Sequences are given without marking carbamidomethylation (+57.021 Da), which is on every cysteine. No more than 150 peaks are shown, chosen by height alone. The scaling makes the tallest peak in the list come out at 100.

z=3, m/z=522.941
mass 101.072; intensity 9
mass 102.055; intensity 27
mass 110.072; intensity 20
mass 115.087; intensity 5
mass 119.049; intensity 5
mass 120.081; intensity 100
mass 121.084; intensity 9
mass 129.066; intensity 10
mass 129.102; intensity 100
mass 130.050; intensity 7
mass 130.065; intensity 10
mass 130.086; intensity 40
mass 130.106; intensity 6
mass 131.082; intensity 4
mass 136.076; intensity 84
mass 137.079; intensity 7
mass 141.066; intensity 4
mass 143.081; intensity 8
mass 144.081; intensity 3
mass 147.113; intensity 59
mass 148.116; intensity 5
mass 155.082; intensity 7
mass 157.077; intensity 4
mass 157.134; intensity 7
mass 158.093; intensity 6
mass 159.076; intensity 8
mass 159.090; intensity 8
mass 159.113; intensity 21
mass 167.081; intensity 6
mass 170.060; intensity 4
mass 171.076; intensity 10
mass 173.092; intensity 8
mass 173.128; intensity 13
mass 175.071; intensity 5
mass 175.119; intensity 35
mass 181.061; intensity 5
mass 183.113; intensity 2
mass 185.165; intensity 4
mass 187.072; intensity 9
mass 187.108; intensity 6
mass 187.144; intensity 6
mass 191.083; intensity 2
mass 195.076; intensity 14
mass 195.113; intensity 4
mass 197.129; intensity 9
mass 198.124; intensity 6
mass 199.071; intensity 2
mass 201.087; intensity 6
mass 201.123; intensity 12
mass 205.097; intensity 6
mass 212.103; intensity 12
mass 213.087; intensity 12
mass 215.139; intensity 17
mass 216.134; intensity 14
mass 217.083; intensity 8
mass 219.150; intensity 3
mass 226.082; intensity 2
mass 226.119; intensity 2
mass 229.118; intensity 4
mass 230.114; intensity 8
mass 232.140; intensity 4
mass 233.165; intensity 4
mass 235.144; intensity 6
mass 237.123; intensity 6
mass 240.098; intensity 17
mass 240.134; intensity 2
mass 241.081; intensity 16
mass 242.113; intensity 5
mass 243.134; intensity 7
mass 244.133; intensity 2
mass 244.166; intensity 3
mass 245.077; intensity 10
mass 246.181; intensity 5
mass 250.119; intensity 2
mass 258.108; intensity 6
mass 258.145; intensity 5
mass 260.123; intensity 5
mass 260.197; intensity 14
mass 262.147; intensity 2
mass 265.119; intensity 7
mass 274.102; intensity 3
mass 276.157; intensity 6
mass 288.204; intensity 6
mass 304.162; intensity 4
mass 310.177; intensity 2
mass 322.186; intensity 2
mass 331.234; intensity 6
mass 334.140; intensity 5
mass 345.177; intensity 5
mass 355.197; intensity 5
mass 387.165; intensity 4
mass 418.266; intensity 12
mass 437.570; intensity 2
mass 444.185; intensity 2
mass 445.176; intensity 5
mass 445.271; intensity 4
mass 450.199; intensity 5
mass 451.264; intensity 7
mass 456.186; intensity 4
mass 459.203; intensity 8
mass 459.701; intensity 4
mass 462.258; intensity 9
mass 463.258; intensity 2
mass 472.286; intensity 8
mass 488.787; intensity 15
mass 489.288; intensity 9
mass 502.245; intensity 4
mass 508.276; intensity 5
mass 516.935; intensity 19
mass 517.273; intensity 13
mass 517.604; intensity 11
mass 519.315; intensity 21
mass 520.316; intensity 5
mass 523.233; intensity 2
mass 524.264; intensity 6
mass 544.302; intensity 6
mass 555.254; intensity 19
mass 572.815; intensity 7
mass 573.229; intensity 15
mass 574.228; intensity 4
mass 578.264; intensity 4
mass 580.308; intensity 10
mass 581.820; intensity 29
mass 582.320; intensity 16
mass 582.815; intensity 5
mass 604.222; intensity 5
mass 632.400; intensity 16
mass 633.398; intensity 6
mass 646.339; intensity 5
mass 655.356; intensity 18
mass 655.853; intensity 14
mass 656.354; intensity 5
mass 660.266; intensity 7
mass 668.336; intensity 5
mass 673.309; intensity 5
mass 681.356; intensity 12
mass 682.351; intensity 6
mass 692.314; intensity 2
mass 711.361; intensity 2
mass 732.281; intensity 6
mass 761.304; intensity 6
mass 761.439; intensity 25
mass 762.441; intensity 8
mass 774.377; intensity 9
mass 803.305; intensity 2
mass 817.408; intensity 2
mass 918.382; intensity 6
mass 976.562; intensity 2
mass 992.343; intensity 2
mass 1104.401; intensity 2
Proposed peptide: QEFGESKEITSAIK
Probability correct: 99%
Other possibilities: none found
Protein: Methylmalonyl-CoA mutase, mitochondrial (MMUT, P22033)
Protein's organism: Homo sapiens
Order taken from the database: Q1-E2, G4-E5
Interpreted peaks: 101.072 [a1]; 102.055 [immonium E]; 120.081 [immonium F]; 121.084 [immonium F M+1]; 129.102 [y1-18]; 130.086 [y1-17]; 147.113 [y1]; 148.116 [y1 M+1]; 201.123 [y4-17(2+)]; 230.114 [a2]; 240.098 [b2-18]; 241.081 [b2-17]; 242.113 [int. TSA-18]; 258.108 [b2]; 260.123 [int. TSA]; 260.197 [y2]; 274.102 [int. GES]; 331.234 [y3]; 334.140 [int. EFG]; 345.177 [int. ESK]; 387.165 [b3-18]; 418.266 [y4]; 444.185 [b4-18]; 445.176 [b4-17]; 445.271 [y8(2+)]; 459.203 [b8-18(2+)]; 459.701 [b8-18(2+) M+1]; 488.787 [y9(2+)]; 489.288 [y9(2+) M+1]; 516.935 [precursor-18(3+)]; 517.273 [precursor-18(3+) M+1]; 517.604 [precursor-18(3+) M+2]; 519.315 [y5]; 520.316 [y5 M+1]; 544.302 [y10-18(2+)]; 572.815 [y11-18(2+)]; 573.229 [b5-18]; 574.228 [b5-18 M+1]; 581.820 [y11(2+)]; 582.320 [y11(2+) M+1]; 632.400 [y6]; 633.398 [y6 M+1]; 655.356 [y12(2+)]; 655.853 [y12(2+) M+1]; 656.354 [y12(2+) M+2]; 660.266 [b6-18]; 711.361 [y13-17(2+)]; 761.439 [y7]; 762.441 [y7 M+1]; 918.382 [b8-17]; 976.562 [y9]

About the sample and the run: Derived from Homo sapiens. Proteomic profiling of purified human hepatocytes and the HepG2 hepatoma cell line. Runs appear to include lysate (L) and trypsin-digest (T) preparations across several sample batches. Conditions of this sample: method: Q Exactive, LC-MS/MS. The peptides come from proteins digested with trypsin. The technique used to fragment the peptides was HCD.